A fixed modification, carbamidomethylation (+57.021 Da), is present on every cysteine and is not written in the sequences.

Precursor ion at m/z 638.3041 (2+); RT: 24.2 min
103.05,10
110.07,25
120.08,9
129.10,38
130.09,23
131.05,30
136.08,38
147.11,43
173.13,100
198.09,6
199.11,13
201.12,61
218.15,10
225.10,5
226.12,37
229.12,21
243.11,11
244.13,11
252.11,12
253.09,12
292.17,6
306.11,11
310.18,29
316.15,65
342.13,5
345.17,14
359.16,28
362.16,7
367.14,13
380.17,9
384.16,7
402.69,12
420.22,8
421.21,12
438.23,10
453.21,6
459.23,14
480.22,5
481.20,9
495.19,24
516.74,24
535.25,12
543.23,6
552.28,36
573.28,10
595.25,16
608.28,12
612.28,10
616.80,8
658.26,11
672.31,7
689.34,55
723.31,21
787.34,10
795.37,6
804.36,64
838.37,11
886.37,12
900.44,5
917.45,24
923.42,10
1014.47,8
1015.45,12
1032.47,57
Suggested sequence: (carb)-SLDIDHNQYK 99%
Elemental formula: C54H82N16O20
Mass error: +3.5 ppm
Explained intensity: 72%
Bond coverage: 9 of 9
Residues whose order the peaks leave open: none
Interpreted peaks:
103.05,10 (a1+)
110.07,25 (imm(H))
120.08,9 (none)
129.10,38 (y1-H2O+)
130.09,23 (y1-NH3+)
131.05,30 (b1+)
136.08,38 (imm(Y))
147.11,43 (y1+)
173.13,100 (none)
198.09,6 (none)
199.11,13 (none)
201.12,61 (int LD-CO)
218.15,10 (none)
225.10,5 (int DH-CO)
226.12,37 (b2-H2O+)
229.12,21 (int LD)
243.11,11 (int NQ)
244.13,11 (b2+)
252.11,12 (int HN)
253.09,12 (int DH)
292.17,6 (y2-H2O+)
306.11,11 (none)
310.18,29 (y2+)
316.15,65 (none)
342.13,5 (none)
345.17,14 (y5++)
359.16,28 (b3+)
362.16,7 (none)
367.14,13 (int DHN)
380.17,9 (int HNQ)
384.16,7 (none)
402.69,12 (y6++)
420.22,8 (y3-H2O+)
421.21,12 (y3-NH3+)
438.23,10 (y3+)
453.21,6 (none)
459.23,14 (y7++)
480.22,5 (int IDHN)
481.20,9 (int DIDH)
495.19,24 (int DHNQ)
516.74,24 (y8++)
535.25,12 (y4-NH3+)
543.23,6 (int HNQY)
552.28,36 (y4+)
573.28,10 (y9++)
595.25,16 (none)
608.28,12 (none)
612.28,10 (none)
616.80,8 (none)
658.26,11 (none)
672.31,7 (y5-NH3+)
689.34,55 (y5+)
723.31,21 (none)
787.34,10 (y6-NH3+)
795.37,6 (none)
804.36,64 (y6+)
838.37,11 (b7+)
886.37,12 (none)
900.44,5 (none)
917.45,24 (y7+)
923.42,10 (none)
1014.47,8 (y8-H2O+)
1015.45,12 (y8-NH3+)
1032.47,57 (y8+)

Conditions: In terms of species, the sample is from Homo sapiens. Sample details: clinical group: histologically normal; time: adult; material: heart; extract: basic reversed-phase peptide fractionation; method: basic reversed-phase fractionation, LTQ Orbitrap Velos; fraction: 11. The data were collected using HCD fragmentation.